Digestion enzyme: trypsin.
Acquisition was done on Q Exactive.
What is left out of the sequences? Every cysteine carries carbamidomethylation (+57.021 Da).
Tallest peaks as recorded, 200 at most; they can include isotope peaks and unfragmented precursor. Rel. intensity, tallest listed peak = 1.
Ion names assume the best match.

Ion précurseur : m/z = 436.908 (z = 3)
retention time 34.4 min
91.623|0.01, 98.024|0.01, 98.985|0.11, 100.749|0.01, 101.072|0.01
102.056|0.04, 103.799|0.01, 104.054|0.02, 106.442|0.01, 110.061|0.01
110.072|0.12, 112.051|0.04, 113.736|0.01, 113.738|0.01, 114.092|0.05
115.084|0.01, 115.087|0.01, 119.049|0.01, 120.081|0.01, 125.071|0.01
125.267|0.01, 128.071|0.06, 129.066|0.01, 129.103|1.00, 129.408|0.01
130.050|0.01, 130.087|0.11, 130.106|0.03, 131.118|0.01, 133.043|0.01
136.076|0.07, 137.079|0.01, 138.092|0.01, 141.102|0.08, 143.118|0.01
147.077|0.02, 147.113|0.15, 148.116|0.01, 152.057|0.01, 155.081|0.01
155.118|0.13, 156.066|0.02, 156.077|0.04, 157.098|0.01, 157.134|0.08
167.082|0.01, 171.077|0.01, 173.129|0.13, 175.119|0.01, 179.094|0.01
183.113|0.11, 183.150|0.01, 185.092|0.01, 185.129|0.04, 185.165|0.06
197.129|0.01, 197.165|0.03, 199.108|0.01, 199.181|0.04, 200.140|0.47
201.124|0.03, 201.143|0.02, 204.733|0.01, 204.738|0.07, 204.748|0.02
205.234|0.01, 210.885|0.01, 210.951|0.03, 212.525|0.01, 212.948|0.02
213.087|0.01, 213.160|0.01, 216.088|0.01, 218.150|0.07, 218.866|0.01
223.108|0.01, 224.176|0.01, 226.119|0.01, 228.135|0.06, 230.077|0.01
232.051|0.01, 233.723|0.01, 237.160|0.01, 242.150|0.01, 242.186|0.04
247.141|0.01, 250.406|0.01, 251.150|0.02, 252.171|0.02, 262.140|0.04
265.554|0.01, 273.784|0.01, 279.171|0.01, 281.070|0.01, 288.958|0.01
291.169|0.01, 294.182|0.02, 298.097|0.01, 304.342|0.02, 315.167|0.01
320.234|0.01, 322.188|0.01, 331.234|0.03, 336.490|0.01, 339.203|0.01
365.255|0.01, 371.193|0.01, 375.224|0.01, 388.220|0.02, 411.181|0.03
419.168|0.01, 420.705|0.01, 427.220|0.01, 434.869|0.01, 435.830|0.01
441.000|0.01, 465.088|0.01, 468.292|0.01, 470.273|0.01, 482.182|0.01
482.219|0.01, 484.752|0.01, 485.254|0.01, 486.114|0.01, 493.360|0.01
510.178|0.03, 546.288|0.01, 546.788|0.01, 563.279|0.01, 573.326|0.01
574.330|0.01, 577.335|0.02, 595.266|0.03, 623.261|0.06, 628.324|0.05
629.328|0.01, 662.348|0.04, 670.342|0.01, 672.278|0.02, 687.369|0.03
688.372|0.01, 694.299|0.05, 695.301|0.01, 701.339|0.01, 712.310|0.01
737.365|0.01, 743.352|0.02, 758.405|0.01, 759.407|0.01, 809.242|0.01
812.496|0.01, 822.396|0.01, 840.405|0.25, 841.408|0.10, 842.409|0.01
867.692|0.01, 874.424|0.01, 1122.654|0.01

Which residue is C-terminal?
Lysine, symbol K.

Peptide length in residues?
11 amino acid residues.

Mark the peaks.
y1 (147.11), y2 (218.15), y3 (331.23), y4 (468.29), y5 (628.32), y6 (743.35), y7 (840.41), y7 2+ (420.71), y8 2+ (484.75), b2 (228.14), b9 2+ (546.29), y1-H2O (129.10), y1-NH3 (130.09), y2-NH3 (201.12), y7-H2O (822.40), a2 (200.14), int HLA (322.19), int CHL (411.18), int CHLA (482.22), int PDCH (510.18), int PDCHL (623.26), int PDCHLA (694.30), imm(H) (110.07), imm(C(cam)) (133.04), y1 isotope (148.12), a2 isotope (201.14), y8 2+ isotope (485.25), b9 2+ isotope (546.79), y5 isotope (629.33), int PDCHLA isotope (695.30), y7 isotope (841.41), y7 2nd isotope (842.41)

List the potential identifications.
* NIIKPDCHLAK (confidence 99%)

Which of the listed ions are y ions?
y1, y2, y3, y4, y5, y6, y7 and y8.

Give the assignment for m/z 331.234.
The identity of the m/z 331.234 peak is y3: the last 3 residues (LAK), charge 1+.